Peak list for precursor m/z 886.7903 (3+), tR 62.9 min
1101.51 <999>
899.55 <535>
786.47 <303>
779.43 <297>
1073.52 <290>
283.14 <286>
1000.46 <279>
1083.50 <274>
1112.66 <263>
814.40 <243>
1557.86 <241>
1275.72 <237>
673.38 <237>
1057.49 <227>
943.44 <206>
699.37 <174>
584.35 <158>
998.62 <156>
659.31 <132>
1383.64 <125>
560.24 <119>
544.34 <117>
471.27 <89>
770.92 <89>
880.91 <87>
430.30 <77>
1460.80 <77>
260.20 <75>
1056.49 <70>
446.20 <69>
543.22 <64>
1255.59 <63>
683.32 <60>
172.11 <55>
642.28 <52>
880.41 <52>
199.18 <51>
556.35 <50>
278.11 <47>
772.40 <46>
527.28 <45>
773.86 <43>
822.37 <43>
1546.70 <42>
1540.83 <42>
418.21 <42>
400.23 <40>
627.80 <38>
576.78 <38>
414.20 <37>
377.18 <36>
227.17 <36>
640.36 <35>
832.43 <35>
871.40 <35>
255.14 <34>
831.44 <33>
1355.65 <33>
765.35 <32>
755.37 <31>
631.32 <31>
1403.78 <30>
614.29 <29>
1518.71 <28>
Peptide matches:
* RGSVAIDDEGTPGQYNVLIENGILK - secure, 99%
Mods: none
Monoisotopic mass: 2657.3661 Da
Precursor error: -6.4 ppm
Cleavages seen: 19 of 24
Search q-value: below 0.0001
Measured neutral mass: 2657.349 Da
Assigned peaks: y2 +LK at 260.20, y4 +GI at 430.30, y5 +N at 544.34, y6 +E at 673.38, y7 +I at 786.47, y8 +L at 899.55, y9 +V at 998.62, y10 +N at 1112.66, y11 +Y at 1275.72, y12 +Q at 1403.78, y13 +G at 1460.80, y14 +P at 1557.86, y14²⁺ at 779.43, b4 at 400.23, b5 +A at 471.27, b6 +I at 584.35, b7 +D at 699.37, b8 +D at 814.40, b9 +E at 943.44, b10 +G at 1000.46, b11 +T at 1101.51, b13 +PG at 1255.59, b14 +Q at 1383.64, b15 +Y at 1546.70, b15²⁺ at 773.86, b17²⁺ +NV at 880.41, y14-NH3 at 1540.83, y14-NH3²⁺ at 770.92, b11-H2O at 1083.50, b14-H2O²⁺ at 683.32, b15-NH3²⁺ at 765.35, b16-NH3²⁺ at 822.37, b17-H2O²⁺ at 871.40, a6 at 556.35, a11 at 1073.52, a14 at 1355.65, a15 at 1518.71, internal LI-CO at 199.18, internal LI at 227.17, internal YN at 278.11, internal PGQ at 283.14, internal YNV at 377.18, internal IENG at 414.20, internal PGQY at 446.20, internal PGQYN at 560.24, internal PGQYNV at 659.31, b17²⁺+i at 880.91

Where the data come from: Enzyme used for proteolysis: trypsin. Data were collected with HCD fragmentation on Orbitrap Fusion Lumos.